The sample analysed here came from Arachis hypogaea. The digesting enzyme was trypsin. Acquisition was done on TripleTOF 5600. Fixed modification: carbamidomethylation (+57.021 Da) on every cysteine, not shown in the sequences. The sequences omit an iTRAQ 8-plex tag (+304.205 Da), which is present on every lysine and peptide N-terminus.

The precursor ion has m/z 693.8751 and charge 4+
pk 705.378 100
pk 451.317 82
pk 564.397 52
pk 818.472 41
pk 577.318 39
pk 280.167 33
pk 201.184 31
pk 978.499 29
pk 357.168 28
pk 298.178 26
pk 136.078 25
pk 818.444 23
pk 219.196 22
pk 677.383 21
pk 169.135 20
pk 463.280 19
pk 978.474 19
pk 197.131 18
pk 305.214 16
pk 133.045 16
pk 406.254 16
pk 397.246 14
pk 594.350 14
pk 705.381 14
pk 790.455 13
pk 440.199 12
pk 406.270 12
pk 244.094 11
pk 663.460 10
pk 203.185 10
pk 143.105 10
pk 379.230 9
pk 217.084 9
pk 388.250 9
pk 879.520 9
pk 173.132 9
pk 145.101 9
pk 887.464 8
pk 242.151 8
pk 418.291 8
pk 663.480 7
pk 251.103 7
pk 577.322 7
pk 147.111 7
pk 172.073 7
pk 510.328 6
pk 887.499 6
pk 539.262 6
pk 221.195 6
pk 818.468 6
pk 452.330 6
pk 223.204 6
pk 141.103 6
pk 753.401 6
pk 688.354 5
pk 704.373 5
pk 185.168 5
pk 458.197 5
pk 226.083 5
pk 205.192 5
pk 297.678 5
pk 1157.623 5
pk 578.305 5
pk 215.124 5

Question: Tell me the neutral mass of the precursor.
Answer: The neutral mass is 2771.471 Da, from (m/z − 1.00728) × 4.

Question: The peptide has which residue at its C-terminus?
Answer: K, lysine.

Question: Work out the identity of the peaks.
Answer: 451.317 -> y1+ | 564.397 -> y2+ | 978.499 -> b6+ | 136.078 -> Imm-Y | 677.383 -> a4+ | 463.280 -> b2+ | 305.214 -> intact tag | 406.254 -> b1+ | 397.246 -> int PVTV | 705.381 -> b4+ | 388.250 -> y4-NH3++ | 663.480 -> y3+ | 577.322 -> b3+ | 510.328 -> int PVTVL | 818.468 -> b5+ | 688.354 -> b4-NH3+ | 1157.623 -> y7+

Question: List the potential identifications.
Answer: TGNQICPVTVLQDYSEVIK
Probability correct: 99%

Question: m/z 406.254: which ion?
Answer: At m/z 406.254 the ion is b1+, which denotes the first residue (T), charge 1+.

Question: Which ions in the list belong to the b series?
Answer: b1, b2, b3, b4, b5 and b6.

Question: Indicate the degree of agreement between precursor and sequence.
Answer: Theoretical m/z 693.8820; mass error -9.9 ppm.

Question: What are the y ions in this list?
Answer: y1, y2, y3 and y7.